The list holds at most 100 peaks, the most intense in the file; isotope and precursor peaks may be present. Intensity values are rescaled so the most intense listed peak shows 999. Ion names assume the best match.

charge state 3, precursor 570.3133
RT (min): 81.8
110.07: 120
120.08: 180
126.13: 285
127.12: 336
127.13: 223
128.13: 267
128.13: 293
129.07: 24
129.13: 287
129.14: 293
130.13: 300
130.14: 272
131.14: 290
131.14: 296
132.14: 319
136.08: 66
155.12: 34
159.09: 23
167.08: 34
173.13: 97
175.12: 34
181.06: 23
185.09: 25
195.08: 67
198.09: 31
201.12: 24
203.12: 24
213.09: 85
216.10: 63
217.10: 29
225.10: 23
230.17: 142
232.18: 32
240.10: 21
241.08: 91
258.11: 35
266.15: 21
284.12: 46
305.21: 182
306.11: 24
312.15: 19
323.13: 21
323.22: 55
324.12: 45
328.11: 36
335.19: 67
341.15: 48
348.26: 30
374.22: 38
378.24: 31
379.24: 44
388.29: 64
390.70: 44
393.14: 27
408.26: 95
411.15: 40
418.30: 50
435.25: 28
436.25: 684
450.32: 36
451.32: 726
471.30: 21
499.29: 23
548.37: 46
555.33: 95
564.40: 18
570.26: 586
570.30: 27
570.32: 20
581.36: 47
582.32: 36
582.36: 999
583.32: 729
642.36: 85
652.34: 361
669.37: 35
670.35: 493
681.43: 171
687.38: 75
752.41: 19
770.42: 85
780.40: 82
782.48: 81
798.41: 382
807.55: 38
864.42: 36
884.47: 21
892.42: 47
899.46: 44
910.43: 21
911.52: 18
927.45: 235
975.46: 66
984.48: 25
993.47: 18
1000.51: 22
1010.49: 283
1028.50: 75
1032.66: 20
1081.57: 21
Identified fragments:
y1 +K[TMTpro] 451.32
y2 +M 582.36
y3 +V 681.43
y4 +T 782.48
y5 +E 911.52
b1 +[TMTpro]-M 436.25
b2 +F 583.32
b3 +S 670.35
b4 +Q 798.41
b5 +E 927.45
b6 +T 1028.50
b3-H2O 652.34
b4-H2O 780.40
b5-NH3 910.43
b6-H2O 1010.49
a1 408.26
a2 555.33
a3 642.36
a4 770.42
a5 899.46
a6 1000.51
int TV-CO 173.13
int SQ-H2O 198.09
int TV 201.12
int SQ 216.10
int QE-H2O 240.10
int QE 258.11
immonium F 120.08
tag ion 305.21
tag reporter 126.13
tag reporter 127.12
tag reporter 127.13
tag reporter 128.13
tag reporter 128.13
tag reporter 129.13
tag reporter 129.14
tag reporter 130.13
tag reporter 130.14
tag reporter 131.14
tag reporter 131.14
tag reporter 132.14
First choice: [TMTpro]-MFSQETVMK[TMTpro]
Certainty: secure
Other possibilities: nothing close
Mods: a TMTpro tag on the N-terminus and a TMTpro tag on K9 | Chemical formula: C63[13C]14H127N13[15N]4O21S2 | Theoretical neutral mass: 1707.9185 Da | Intensity explained: 77% | Backbone bonds with an ion: 8 of 8 | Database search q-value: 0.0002 | Protein: Adipocyte plasma membrane-associated protein (Apmap, Q9D7N9) | Species: Mus musculus | Precursor neutral mass: 1707.918 Da | Residues the ladder does not order: none

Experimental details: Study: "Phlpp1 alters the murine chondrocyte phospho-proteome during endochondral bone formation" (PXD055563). Origin (species): Mus musculus. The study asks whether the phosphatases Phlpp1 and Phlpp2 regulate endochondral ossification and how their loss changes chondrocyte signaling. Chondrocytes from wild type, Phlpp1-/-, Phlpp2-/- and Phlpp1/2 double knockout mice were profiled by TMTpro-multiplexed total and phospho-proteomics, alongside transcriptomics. Experimental condition: material: chondrocytes; extract: total protein (unenriched); fraction: 01. Proteolysis: trypsin. Instrument for these spectra: Orbitrap Fusion Lumos.